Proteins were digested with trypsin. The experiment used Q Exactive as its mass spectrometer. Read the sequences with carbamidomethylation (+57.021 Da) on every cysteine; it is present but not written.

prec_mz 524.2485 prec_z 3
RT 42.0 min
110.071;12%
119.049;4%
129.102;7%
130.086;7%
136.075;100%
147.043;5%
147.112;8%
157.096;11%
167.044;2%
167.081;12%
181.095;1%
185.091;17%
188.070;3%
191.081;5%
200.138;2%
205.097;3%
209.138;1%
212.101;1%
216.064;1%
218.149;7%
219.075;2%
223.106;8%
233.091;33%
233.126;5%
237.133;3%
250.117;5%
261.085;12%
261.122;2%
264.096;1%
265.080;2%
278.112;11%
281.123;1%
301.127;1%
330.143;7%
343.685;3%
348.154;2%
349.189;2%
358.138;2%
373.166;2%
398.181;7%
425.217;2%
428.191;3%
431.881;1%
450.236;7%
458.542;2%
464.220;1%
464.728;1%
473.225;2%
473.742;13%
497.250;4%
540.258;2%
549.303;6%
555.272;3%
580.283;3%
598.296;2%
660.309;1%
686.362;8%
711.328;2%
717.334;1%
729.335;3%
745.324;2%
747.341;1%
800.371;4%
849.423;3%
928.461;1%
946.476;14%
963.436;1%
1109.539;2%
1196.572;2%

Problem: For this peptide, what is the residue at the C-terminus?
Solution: K, lysine.

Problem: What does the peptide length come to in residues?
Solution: Peptide length = 13 residues.

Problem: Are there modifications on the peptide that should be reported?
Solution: Modifications to report: none.

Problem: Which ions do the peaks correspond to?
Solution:
147.112: y1 +K
218.149: y2 +A
349.189: y3 +M
450.236: y4 +T
549.303: y5 +V
686.362: y6 +H
343.685: y6++
849.423: y7 +Y
425.217: y7++
946.476: y8 +P
473.742: y8++
1109.539: y9 +Y
555.272: y9++
1196.572: y10 +S
431.881: y11+++ +P
278.112: b2 +YN
129.102: y1-H2O
130.086: y1-NH3
200.138: y2-H2O
928.461: y8-H2O
261.085: b2-NH3
358.138: b3-NH3
250.117: a2
157.096: internal-PS-CO
167.081: internal-PS-H2O
185.091: internal-PS
209.138: internal-HV-CO
212.101: internal-NP
233.126: internal-YP-CO
237.133: internal-HV
261.122: internal-YP
301.127: internal-YH
330.143: internal-PSY-H2O
348.154: internal-PSY
398.181: internal-PYH
497.250: internal-PYHV
598.296: internal-PYHVT
729.335: internal-PYHVTM
745.324: internal-PSYPYH
110.071: immonium H
136.075: immonium Y

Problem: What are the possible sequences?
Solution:
* YNPSYPYHVTMAK (prob. 0.99)